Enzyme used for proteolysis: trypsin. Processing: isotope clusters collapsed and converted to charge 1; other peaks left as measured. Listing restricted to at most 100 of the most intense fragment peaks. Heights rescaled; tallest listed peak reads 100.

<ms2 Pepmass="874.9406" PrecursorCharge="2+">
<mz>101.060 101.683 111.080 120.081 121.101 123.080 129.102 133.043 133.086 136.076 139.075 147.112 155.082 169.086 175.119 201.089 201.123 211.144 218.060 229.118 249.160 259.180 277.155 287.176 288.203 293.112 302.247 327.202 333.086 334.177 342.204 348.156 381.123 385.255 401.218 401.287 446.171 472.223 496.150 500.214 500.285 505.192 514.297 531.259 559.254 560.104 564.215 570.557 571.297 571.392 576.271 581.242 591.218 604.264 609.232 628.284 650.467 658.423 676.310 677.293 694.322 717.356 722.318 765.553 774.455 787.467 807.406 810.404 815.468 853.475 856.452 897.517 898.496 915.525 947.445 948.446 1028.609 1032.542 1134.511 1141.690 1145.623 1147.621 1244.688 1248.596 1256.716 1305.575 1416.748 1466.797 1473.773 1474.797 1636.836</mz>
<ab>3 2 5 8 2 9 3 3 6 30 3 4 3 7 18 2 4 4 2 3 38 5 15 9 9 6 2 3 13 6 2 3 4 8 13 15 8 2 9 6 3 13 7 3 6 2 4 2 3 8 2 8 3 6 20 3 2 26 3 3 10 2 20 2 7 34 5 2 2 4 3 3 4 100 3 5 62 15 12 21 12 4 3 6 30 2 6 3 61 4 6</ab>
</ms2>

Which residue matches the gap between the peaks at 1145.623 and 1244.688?
It works out to 99.065, which fits valine (V) (residue mass 99.068).

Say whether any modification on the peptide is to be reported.
Yes, modified as follows: cyclisation to pyroglutamate on the N-terminus.

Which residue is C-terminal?
Arginine (R)

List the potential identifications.
[Gln->pyro-Glu]-QTYEVIEEFIEPLR (0.99)

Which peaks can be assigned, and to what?
m/z 175.119: y1
m/z 288.203: y2
m/z 385.255: y3
m/z 514.297: y4
m/z 774.455: y6
m/z 1032.542: y8
m/z 1145.623: y9
m/z 1244.688: y10
m/z 505.192: b4
m/z 604.264: b5
m/z 717.356: b6
m/z 348.156: a3
m/z 120.081: imm(F)
m/z 136.076: imm(Y)

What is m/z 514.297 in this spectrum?
m/z 514.297, ion y4, the last 4 residues (EPLR), charge 1+.

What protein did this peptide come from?
RNA helicase (LOC104228602, A0A1U7WLE0, Nicotiana sylvestris), residues 241 to 254 (not unique: other genes encoding it, 1).

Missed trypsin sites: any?
Zero.

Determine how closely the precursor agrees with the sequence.
The deviation from the calculated m/z of 874.9407 is -0.1 ppm.